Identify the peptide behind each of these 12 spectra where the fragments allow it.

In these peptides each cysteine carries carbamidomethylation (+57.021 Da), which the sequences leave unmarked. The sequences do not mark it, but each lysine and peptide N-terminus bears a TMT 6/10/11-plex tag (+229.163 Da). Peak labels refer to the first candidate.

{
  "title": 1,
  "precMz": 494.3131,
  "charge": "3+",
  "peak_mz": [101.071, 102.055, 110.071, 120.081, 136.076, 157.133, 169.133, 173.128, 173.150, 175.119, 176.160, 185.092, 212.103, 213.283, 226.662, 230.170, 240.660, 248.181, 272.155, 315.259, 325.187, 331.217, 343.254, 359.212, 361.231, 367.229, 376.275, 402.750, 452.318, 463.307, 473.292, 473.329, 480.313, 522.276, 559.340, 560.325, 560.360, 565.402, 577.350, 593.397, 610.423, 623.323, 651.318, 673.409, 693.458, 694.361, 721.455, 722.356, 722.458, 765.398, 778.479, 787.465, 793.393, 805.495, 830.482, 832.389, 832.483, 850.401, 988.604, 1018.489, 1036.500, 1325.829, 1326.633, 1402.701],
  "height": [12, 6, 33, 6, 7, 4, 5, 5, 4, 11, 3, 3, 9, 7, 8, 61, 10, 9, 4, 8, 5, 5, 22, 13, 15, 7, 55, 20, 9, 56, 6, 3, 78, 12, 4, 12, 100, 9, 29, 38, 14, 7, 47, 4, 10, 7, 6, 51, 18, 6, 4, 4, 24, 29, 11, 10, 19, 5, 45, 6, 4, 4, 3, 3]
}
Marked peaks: 376.275 y1 +K, 463.307 y2 +S, 560.360 y3 +P, 343.254 b1 +L, 480.313 b2 +H, 240.660 b2²⁺, 593.397 b3 +L, 721.455 b4 +Q, 361.231 b4²⁺, 402.750 b5-H2O²⁺, 315.259 a1, 452.318 a2, 565.402 a3, 693.458 a4, 185.092 int. PS, 101.071 Q immonium, 110.071 H immonium, 230.170 whole tag
Possible peptides:
  LHLQTVPSK (very strong)

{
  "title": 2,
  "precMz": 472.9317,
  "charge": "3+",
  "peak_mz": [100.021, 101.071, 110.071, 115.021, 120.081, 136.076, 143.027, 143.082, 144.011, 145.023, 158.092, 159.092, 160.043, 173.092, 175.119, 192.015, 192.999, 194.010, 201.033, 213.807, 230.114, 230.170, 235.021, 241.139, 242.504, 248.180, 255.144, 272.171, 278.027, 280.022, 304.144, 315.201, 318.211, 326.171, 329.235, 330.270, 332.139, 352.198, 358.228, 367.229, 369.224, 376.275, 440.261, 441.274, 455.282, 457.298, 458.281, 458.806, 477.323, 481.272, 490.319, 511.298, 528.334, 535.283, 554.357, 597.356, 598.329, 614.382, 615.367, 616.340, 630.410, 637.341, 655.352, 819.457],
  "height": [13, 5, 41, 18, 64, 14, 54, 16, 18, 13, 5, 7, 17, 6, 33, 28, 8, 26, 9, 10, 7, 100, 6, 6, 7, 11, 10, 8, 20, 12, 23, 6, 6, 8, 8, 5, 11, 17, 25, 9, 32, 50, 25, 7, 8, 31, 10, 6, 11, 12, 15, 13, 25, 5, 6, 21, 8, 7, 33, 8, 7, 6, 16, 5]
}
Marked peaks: 175.119 y1 +R, 272.171 y2 +P, 369.224 y3 +P, 440.261 y4 +A, 511.298 y5 +A, 598.329 y6 +S, 655.352 y7 +G, 358.228 b1 +Q, 457.298 b2 +V, 528.334 b3 +A, 615.367 b4 +S, 819.457 b6 +FG, 158.092 y1-NH3, 255.144 y2-NH3, 352.198 y3-NH3, 637.341 y7-H2O, 597.356 b4-H2O, 230.114 int. SAA, 101.071 Q immonium, 120.081 F immonium, 230.170 whole tag
Possible peptides:
  QVASFGSAAPPR (very strong)

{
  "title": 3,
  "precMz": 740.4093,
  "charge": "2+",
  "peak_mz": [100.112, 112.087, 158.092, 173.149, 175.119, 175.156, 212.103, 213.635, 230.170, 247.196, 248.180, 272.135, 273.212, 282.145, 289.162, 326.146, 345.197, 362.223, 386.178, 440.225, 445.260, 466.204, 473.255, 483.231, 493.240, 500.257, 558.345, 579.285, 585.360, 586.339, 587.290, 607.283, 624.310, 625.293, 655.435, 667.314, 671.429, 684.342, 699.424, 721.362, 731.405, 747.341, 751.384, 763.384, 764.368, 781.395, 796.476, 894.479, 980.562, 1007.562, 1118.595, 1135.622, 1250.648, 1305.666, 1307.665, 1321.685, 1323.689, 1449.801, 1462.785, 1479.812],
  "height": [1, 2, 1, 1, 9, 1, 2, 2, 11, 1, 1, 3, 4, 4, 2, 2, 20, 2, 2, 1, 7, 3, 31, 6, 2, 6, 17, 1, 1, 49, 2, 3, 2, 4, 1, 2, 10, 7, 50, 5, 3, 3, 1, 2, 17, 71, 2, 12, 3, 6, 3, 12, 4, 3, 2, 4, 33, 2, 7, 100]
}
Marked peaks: 175.119 y1 +R, 289.162 y2 +N, 500.257 y4 +PN, 587.290 y5 +S, 684.342 y6 +P, 781.395 y7 +P, 894.479 y8 +L, 1007.562 y9 +L, 1135.622 y10 +Q, 345.197 b1 +D, 473.255 b2 +Q, 586.339 b3 +L, 699.424 b4 +L, 796.476 b5 +P, 980.562 b7 +PS, 158.092 y1-NH3, 272.135 y2-NH3, 386.178 y3-NH3, 483.231 y4-NH3, 667.314 y6-NH3, 763.384 y7-H2O, 764.368 y7-NH3, 1118.595 y10-NH3, 445.260 a2, 558.345 a3, 671.429 a4, 731.405 precursor-H2O²⁺, 1479.812 precursor, 212.103 int. PN, 282.145 int. PPS, 326.146 int. PNN, 493.240 int. PPSPN, 607.283 int. PPSPNN, 112.087 R-NH3 immonium, 230.170 whole tag
Possible peptides:
  DQLLPPSPNNR (very strong)

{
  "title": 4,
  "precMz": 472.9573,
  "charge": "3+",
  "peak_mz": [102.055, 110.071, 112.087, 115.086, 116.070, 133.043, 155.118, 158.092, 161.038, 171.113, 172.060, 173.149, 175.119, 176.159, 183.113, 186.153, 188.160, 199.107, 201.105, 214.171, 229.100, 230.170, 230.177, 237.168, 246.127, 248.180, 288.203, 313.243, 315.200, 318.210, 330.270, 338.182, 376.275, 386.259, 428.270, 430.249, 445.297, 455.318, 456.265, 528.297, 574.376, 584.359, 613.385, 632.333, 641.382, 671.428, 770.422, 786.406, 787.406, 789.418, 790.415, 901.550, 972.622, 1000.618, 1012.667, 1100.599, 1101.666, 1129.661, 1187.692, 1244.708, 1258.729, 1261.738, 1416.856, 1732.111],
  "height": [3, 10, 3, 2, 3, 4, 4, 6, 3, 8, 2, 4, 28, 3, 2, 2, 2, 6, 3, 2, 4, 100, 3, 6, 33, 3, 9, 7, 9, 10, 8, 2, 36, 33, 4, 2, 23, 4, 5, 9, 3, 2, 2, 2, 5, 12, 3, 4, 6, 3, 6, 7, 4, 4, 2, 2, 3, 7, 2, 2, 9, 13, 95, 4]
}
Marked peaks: 175.119 y1 +R, 288.203 y2 +L, 430.249 b2 +AE, 901.550 b4 +KN, 1000.618 b5 +V, 1129.661 b6 +E, 158.092 y1-NH3, 972.622 a5, 1101.666 a6, 1416.856 precursor, 102.055 E immonium, 112.087 R-NH3 immonium, 230.170 whole tag
Possible peptides:
  AEKNVELR (strong)

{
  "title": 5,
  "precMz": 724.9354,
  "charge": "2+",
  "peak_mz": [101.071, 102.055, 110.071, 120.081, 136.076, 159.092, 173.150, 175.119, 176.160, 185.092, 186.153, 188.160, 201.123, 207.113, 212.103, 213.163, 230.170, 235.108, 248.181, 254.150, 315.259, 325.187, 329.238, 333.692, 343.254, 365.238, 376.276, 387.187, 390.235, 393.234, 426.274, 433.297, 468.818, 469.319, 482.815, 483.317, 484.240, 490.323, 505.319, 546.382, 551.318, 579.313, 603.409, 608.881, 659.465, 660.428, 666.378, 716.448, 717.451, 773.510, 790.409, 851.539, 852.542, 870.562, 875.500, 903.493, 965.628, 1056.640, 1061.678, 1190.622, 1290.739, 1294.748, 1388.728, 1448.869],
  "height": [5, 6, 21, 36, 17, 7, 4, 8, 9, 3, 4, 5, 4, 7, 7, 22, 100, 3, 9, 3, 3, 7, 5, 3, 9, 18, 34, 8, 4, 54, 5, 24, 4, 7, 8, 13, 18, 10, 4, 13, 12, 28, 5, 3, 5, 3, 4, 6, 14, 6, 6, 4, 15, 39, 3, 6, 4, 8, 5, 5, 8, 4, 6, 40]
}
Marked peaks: 376.276 y1 +K, 433.297 y2 +G, 546.382 y3 +L, 659.465 y4 +I, 773.510 y5 +N, 870.562 y6 +P, 1056.640 y7 +W, 393.234 b1 +Y, 579.313 b2 +W, 790.409 b4 +PN, 903.493 b5 +I, 365.238 a1, 551.318 a2, 875.500 a5, 1448.869 precursor, 325.187 int. PNI, 136.076 Y immonium, 159.092 W immonium, 230.170 whole tag
Possible peptides:
  YWPNILGK (very strong)

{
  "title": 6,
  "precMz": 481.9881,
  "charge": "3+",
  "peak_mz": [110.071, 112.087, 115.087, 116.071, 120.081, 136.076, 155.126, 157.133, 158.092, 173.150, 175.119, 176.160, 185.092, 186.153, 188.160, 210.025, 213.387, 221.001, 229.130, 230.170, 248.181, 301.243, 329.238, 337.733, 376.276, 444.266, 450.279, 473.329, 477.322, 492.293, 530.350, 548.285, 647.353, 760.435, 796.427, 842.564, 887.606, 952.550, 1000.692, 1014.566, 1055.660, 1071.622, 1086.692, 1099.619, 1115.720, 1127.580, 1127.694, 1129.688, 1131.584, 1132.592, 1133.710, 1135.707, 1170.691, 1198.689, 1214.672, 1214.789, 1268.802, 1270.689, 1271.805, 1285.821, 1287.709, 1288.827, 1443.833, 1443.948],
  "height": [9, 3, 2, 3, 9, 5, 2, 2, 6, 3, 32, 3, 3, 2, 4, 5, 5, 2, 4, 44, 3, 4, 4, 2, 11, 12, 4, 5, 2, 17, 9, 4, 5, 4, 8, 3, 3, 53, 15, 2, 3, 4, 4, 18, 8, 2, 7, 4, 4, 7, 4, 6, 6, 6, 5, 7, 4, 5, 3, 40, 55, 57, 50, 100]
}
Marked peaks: 376.276 y1 +K, 473.329 y2 +P, 530.350 y3 +G, 887.606 y4 +K, 1000.692 y5 +L, 1115.720 y6 +D, 329.238 b1 +V, 444.266 b2 +D, 301.243 a1, 1443.948 precursor, 230.170 whole tag
Possible peptides:
  VDLKGPK (weak)
  VDIKGPK (weak)

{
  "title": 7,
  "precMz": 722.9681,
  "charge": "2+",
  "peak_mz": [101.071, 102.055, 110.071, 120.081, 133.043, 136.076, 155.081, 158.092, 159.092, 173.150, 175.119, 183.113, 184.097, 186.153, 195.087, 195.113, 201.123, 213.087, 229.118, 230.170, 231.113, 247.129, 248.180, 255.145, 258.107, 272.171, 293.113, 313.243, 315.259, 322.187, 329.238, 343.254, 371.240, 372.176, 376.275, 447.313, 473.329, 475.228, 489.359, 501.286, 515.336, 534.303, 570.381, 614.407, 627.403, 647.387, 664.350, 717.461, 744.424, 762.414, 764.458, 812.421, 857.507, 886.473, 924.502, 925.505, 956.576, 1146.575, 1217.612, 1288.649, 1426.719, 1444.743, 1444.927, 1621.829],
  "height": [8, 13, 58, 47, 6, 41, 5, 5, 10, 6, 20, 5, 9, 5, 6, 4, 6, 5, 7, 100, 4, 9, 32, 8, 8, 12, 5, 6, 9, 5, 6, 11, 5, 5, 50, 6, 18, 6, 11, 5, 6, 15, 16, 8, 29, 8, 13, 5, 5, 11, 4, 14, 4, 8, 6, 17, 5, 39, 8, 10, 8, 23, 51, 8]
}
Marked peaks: 376.275 y1 +K, 489.359 y2 +L, 343.254 b1 +I, 744.424 b4 +TNW, 857.507 b5 +L, 956.576 b6 +V, 315.259 a1, 1444.927 precursor, 159.092 W immonium, 230.170 whole tag
Possible peptides:
  ITNWLVLK (strong)

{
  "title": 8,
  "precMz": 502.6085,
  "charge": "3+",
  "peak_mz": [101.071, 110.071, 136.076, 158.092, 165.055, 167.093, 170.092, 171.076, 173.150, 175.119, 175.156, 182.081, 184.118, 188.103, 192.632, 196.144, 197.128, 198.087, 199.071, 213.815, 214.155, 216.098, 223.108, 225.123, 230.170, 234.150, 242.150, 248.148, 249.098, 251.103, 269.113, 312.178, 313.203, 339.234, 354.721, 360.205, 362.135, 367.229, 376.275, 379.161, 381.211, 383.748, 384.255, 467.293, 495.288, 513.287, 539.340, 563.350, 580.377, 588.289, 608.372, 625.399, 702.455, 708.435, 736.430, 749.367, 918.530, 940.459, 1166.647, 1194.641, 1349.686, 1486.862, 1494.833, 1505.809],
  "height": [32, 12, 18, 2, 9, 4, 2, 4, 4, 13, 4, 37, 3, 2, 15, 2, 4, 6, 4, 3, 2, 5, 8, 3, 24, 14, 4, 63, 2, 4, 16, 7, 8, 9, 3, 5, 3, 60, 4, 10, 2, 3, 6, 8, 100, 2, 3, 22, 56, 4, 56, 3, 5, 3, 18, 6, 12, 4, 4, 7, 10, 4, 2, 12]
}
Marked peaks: 175.119 y1 +R, 312.178 y2 +H, 588.289 y4 +FE, 702.455 b2 +KD, 918.530 b4 +TD, 1194.641 b6 +FE, 158.092 y1-NH3, 1166.647 a6, 1505.809 precursor, 110.071 H immonium, 230.170 whole tag
Possible peptides:
  KDTDFEHR (strong)

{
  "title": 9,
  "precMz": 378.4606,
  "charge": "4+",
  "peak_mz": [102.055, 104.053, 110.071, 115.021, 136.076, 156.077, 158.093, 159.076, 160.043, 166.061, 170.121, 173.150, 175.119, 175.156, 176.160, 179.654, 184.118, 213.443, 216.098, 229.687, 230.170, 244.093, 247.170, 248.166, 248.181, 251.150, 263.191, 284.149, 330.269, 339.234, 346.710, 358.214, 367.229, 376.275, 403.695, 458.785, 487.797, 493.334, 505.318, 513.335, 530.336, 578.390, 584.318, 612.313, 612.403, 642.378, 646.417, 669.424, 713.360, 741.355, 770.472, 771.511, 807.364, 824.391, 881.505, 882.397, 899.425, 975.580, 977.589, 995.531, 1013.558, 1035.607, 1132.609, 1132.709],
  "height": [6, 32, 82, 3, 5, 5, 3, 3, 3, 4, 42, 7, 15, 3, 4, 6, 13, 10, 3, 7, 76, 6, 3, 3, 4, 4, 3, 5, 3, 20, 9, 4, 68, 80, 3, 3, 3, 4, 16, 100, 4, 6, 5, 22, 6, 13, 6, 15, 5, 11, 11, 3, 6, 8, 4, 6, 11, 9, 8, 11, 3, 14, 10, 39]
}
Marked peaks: 376.275 y1 +K, 513.335 y2 +H, 612.403 y3 +V, 669.424 y4 +G, 770.472 y5 +T, 1013.558 y7 +NE, 367.229 b1 +H, 184.118 b1²⁺, 612.313 b3 +MN, 741.355 b4 +E, 899.425 b6 +TG, 881.505 y6-H2O, 824.391 b5-H2O, 882.397 b6-NH3, 339.234 a1, 584.318 a3, 713.360 a4, 159.076 int. TG, 216.098 int. NE-CO, 244.093 int. NE, 102.055 E immonium, 104.053 M immonium, 110.071 H immonium, 230.170 whole tag
Possible peptides:
  HMNETGVHK (very strong)

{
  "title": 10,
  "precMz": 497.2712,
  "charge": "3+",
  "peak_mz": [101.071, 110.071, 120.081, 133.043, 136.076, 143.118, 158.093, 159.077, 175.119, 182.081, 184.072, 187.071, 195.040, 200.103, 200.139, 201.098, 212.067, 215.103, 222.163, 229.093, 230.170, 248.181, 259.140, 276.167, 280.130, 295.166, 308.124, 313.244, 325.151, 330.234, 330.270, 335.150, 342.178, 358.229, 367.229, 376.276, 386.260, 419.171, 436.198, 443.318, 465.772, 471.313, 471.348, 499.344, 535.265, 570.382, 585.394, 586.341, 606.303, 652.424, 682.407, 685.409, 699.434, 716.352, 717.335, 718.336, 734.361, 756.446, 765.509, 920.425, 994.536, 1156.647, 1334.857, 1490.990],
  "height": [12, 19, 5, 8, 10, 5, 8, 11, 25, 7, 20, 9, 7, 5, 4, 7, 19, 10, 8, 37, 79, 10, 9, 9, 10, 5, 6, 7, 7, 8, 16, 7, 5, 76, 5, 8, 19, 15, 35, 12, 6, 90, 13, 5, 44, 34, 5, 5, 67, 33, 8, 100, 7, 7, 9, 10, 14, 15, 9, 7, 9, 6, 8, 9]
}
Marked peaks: 175.119 y1 +R, 276.167 y2 +T, 436.198 y3 +C, 535.265 y4 +V, 606.303 y5 +A, 734.361 y6 +Q, 920.425 y8 +DA, 358.229 b1 +Q, 471.313 b2 +I, 570.382 b3 +V, 685.409 b4 +D, 756.446 b5 +A, 158.093 y1-NH3, 259.140 y2-NH3, 419.171 y3-NH3, 716.352 y6-H2O, 717.335 y6-NH3, 330.234 a1, 443.318 a2, 159.077 int. DA-CO, 187.071 int. DA, 200.103 int. AQ, 215.103 int. VD, 101.071 Q immonium, 133.043 C(cam) immonium, 230.170 whole tag
Possible peptides:
  QIVDAQAVCTR (very strong)

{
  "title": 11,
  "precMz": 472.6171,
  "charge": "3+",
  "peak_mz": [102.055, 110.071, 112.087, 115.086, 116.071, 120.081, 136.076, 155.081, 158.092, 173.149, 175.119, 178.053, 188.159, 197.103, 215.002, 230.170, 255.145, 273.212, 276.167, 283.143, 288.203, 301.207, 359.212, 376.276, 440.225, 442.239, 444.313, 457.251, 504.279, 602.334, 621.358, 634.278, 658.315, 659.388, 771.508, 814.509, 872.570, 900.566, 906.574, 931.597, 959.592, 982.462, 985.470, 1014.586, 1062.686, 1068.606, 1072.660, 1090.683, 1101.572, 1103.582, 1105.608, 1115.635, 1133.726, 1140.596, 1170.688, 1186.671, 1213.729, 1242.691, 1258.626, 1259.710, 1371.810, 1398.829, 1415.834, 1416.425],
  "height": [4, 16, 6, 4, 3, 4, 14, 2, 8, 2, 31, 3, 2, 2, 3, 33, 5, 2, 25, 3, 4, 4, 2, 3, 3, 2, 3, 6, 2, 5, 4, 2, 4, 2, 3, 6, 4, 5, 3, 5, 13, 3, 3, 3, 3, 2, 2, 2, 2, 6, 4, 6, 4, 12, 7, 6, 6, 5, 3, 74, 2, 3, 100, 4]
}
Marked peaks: 175.119 y1 +R, 457.251 y5, 814.509 y6 +K, 1014.586 y8 +AE, 1115.635 y9 +T, 301.207 b1 +A, 602.334 b4 +TAE, 959.592 b5 +K, 1170.688 b8 +PGG, 158.092 y1-NH3, 440.225 y5-NH3, 273.212 a1, 931.597 a5, 1415.834 precursor, 102.055 E immonium, 112.087 R-NH3 immonium, 230.170 whole tag
Possible peptides:
  ATAEKPGGAR (very strong)

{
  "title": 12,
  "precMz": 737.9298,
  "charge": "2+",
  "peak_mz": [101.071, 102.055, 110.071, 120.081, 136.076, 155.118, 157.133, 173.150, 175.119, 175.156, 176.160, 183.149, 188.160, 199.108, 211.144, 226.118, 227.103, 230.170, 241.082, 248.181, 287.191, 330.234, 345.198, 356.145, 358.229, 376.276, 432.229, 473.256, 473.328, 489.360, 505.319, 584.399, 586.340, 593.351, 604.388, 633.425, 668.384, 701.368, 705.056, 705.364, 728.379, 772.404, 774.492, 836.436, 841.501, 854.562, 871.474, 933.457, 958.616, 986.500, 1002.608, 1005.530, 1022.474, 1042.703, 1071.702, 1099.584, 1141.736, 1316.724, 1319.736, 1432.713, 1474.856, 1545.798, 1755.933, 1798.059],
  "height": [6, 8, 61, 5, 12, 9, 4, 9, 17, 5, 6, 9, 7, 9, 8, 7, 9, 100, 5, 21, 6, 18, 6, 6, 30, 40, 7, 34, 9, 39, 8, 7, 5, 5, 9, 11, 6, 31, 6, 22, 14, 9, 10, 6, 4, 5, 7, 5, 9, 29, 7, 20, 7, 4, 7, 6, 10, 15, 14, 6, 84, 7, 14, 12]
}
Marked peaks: 376.276 y1 +K, 489.360 y2 +I, 604.388 y3 +D, 774.492 y5 +AV, 1002.608 y7 +ID, 287.191 b1 +G, 358.229 b2 +A, 473.256 b3 +D, 586.340 b4 +I, 701.368 b5 +D, 772.404 b6 +A, 871.474 b7 +V, 986.500 b8 +D, 1099.584 b9 +I, 330.234 a2, 1474.856 precursor, 230.170 whole tag
Possible peptides:
  GADIDAVDIK (very strong)

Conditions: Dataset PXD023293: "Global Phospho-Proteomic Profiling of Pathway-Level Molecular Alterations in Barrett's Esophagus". The analysed material came from Homo sapiens. The digestion used trypsin. The instrument was Q Exactive HF-X. Fragments with a clear isotope pattern were recalculated as singly charged ions.